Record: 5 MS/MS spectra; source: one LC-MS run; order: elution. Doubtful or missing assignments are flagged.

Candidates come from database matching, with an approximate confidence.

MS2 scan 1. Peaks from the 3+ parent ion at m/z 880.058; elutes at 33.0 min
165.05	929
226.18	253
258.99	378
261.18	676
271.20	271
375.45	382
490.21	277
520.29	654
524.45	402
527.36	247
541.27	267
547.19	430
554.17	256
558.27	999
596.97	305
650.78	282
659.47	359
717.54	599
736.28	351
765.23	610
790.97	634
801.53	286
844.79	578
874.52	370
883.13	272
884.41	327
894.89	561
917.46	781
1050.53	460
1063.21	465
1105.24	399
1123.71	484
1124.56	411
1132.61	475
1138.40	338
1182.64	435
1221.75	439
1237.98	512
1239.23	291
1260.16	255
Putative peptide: M(ox)QVDQEEPHVEEQQQQTPAENK (prob. 90%)
Intensity explained: 24%
Bonds covered: 7 of 21
Neutral mass: 2637.152 Da
What each peak is:
261.18,y2
558.27,y5
659.47,y6
650.78,y11^2
765.23,y13^2
1132.61,y19^2
490.21,b4
541.27,y5-NH3
874.52,precursor-H2O^3

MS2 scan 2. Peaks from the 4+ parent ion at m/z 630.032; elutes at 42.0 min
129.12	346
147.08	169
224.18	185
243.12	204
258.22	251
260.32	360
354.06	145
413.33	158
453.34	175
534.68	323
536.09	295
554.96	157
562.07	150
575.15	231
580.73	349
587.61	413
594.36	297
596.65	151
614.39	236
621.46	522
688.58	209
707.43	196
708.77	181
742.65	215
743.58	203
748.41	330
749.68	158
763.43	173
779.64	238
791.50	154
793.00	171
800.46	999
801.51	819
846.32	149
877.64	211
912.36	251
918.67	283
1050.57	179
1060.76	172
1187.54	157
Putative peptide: SEDGTPAEDGTPAATGGSQPPSM(ox)GRK (prob. 45%)
Neutral mass: 2516.099 Da
What each peak is:
147.08,y1
594.36,y5
1060.76,y10
129.12,y1-H2O

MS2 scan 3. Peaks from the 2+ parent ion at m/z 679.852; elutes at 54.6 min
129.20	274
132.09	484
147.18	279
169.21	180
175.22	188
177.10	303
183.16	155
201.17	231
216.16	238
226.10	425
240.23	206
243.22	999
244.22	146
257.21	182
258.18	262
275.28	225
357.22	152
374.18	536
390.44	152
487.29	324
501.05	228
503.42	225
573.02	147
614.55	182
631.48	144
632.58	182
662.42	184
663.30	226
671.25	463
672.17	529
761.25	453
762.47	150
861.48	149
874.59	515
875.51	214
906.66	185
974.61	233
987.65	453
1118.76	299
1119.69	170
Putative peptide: ELEIEERERR (prob. 95%)
Intensity explained: 27%
Bonds covered: 5 of 9
Neutral mass: 1357.689 Da
What each peak is:
175.22,y1
874.59,y6
987.65,y7
243.22,b2
614.55,b5
671.25,precursor-H2O^2
875.51,y6 isotope

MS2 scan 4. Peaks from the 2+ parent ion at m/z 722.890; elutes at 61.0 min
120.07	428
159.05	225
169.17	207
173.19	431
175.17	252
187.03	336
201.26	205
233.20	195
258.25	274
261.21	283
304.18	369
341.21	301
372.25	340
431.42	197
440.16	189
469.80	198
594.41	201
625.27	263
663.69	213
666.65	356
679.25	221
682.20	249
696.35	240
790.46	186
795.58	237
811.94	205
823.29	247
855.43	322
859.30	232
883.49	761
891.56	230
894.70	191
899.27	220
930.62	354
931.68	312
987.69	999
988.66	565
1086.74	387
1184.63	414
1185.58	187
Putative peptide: ASVTVGGEQISAIGR (prob. 95%)
Intensity explained: 29%
Bonds covered: 6 of 14
Neutral mass: 1443.765 Da
What each peak is:
175.17,y1
930.62,y9
987.69,y10
1086.74,y11
594.41,y12^2
159.05,b2
258.25,b3
341.21,b4-H2O
988.66,y10 isotope

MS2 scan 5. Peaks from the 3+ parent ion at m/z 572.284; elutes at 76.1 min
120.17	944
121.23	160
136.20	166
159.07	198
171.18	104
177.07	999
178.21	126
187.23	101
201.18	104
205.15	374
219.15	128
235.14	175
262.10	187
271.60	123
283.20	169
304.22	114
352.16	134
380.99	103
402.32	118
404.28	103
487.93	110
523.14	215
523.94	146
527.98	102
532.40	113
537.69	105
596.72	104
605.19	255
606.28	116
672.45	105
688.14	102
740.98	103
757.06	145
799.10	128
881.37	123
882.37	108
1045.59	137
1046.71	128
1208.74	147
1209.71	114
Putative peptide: GTPPGLQTDC(cam)EALLSR (prob. 75%)
Neutral mass: 1713.830 Da
What each peak is:
262.10,y2
688.14,y6
596.72,y10^2
159.07,b2
177.07,b4^2
523.14,b6
605.19,b12-H2O^2

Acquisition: Sample from Homo sapiens. Sample conditions: strain: HEK293T; material: cells; treatment: Xpress-Hectd3 co-transfection; bait: Flag-Stat3 with HA-ubiquitin; extract: anti-Flag immunoprecipitation. Protein cleavage by trypsin. These are HCD spectra acquired on LTQ FT. MS2 resolution: low (0.5 m/z tolerance).